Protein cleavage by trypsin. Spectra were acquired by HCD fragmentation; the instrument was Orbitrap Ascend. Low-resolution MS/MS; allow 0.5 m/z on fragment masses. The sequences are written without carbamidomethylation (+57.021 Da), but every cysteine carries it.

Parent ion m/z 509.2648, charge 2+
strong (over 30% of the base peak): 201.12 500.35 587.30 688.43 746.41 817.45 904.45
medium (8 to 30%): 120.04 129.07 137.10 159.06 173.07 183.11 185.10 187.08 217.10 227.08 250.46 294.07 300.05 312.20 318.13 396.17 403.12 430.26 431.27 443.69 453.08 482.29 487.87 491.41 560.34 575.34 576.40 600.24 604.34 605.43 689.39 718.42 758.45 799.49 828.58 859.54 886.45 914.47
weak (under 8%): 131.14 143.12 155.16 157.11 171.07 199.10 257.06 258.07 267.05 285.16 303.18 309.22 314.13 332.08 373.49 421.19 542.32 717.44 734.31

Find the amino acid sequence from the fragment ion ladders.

From precursor m/z 509.2648 and charge 2+, the neutral mass comes to 1016.515 Da.

In the y series, reading runs from the C-terminus and begins at water plus a proton (19.018):
y? 185.10: +166.08 = an open gap
y? 332.08: +146.98 = F
y? 403.12: +71.04 = A
y? 587.30: +184.18 = tentatively A + L/I, or P + S, order unknown
y? 688.43: +101.13 = T
y? 817.45: +129.02 = E
y? 904.45: +87.00 = S
Delta mass, final y ion to intact peptide (MH+): 113.07 = L/I

What the steps support is LSET(184.18 Da)AF(166.08 Da); they leave the rest open. L stands for leucine or isoleucine, which have the same mass.

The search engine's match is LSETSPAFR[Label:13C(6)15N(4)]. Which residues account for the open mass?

184.18 Da is SP, whose residues add up to 184.085.
166.08 Da is R[Label:13C(6)15N(4)], whose residues add up to 166.109.
Whole peptide: calculated 1016.517 Da, measured 1016.515.

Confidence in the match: near certain
Fragment matches: 120.04 = immonium F, 173.07 = a2, 183.11 = b2-H2O, 185.10 = y1, 201.12 = b2, 285.16 = y5-H2O++, 312.20 = b3-H2O, 314.13 = y2-H2O, 332.08 = y2, 403.12 = y3, 587.30 = y5, 688.43 = y6, 689.39 = y6 M+1, 817.45 = y7, 886.45 = y8-H2O, 904.45 = y8